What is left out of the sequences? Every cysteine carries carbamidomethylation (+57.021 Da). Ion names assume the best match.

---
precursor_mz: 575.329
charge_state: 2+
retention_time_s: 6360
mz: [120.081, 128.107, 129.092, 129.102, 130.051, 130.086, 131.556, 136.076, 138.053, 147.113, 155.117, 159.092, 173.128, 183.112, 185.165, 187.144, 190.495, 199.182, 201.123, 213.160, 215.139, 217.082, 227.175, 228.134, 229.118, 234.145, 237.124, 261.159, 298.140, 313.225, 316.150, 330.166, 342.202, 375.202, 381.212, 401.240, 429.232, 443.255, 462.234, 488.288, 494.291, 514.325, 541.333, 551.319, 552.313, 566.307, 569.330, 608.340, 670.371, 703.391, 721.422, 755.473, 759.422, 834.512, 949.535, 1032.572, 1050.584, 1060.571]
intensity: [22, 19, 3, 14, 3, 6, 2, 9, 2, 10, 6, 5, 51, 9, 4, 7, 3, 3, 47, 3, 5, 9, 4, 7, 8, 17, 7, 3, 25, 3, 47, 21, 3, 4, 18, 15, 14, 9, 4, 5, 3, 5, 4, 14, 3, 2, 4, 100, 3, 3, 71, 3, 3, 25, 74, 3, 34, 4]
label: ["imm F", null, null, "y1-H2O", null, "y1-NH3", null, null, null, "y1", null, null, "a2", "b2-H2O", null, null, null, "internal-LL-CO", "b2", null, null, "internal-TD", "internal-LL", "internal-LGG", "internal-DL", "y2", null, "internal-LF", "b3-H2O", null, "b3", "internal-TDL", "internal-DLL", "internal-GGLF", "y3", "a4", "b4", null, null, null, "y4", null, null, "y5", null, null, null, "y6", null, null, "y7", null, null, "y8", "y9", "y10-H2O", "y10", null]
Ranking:
* VTDLLGGLFSK (confidence 0.99)
Mods: none
Chemical formula: C53H88N12O16
Matched intensity: 84%
Backbone bonds with an ion: 10 of 10
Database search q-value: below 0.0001
Neutral mass: 1148.643 Da
Residues the ladder does not order: none

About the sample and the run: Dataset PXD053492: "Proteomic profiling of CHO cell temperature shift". Taxon: Cricetulus griseus. Protein digestion was performed with trypsin. Which instrument and fragmentation? Orbitrap Eclipse and HCD.